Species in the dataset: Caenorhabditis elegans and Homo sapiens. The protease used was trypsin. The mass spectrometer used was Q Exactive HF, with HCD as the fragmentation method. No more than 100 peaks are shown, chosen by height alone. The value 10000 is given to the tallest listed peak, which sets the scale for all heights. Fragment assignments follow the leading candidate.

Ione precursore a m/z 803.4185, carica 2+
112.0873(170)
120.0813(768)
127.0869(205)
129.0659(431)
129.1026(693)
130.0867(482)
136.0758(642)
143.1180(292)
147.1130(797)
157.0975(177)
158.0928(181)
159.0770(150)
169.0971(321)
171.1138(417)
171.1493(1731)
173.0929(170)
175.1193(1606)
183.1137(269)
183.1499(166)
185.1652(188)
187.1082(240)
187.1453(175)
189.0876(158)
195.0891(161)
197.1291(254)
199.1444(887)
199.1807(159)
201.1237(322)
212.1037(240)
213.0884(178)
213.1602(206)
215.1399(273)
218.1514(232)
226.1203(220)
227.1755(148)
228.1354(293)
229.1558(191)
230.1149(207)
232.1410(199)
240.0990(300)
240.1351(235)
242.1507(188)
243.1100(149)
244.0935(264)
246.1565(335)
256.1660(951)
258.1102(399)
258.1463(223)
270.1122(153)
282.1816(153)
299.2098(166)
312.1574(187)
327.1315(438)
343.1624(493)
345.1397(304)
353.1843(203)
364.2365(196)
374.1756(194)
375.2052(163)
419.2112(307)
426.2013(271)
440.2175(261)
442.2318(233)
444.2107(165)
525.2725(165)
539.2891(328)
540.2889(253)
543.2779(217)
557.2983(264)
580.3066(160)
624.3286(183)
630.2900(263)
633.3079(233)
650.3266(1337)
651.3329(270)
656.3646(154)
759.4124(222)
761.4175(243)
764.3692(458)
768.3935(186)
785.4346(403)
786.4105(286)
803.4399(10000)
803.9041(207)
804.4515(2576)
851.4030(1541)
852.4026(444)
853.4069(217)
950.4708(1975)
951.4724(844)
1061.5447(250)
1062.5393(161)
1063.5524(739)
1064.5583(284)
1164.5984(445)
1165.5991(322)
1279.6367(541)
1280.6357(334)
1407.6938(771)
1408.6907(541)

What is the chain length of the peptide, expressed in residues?
16 residues in total.

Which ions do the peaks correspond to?
175.1193 [y1], 650.3266 [y6], 764.3692 [y7], 851.4030 [y8], 426.2013 [y8^2], 950.4708 [y9], 1063.5524 [y10], 1164.5984 [y11], 1279.6367 [y12], 1407.6938 [y14], 199.1444 [b2], 256.1660 [b3], 442.2318 [b5], 543.2779 [b6], 656.3646 [b7], 158.0928 [y1-NH3], 525.2725 [b6-H2O], 171.1493 [a2], 129.0659 [internal GA], 129.1026 [internal VG-CO], 157.0975 [internal VG], 169.0971 [internal VS-H2O], 185.1652 [internal IV-CO], 187.1082 [internal VS], 187.1453 [internal TI-CO], 197.1291 [internal TI-H2O], 212.1037 [internal NP], 213.1602 [internal IV], 215.1399 [internal TI], 228.1354 [internal VGA], 244.0935 [internal GAD], 343.1624 [internal VGAD], 345.1397 [internal GADT], 112.0873 [R-NH3 immonium], 120.0813 [F immonium], 651.3329 [y6+i], 852.4026 [y8+i], 853.4069 [y8+2i], 951.4724 [y9+i], 1064.5583 [y10+i], 1165.5991 [y11+i], 1280.6357 [y12+i], 1408.6907 [y14+i]

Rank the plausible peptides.
VVGADTIVSNPGSFSR
Conf.: 0.99
Could also be: nothing close

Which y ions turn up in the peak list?
y1, y6, y7, y8, y9, y10, y11, y12 and y14.

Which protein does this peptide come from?
Probable DNA polymerase epsilon subunit 2 (pole-2, Q19196, Caenorhabditis elegans), residues 478 to 493.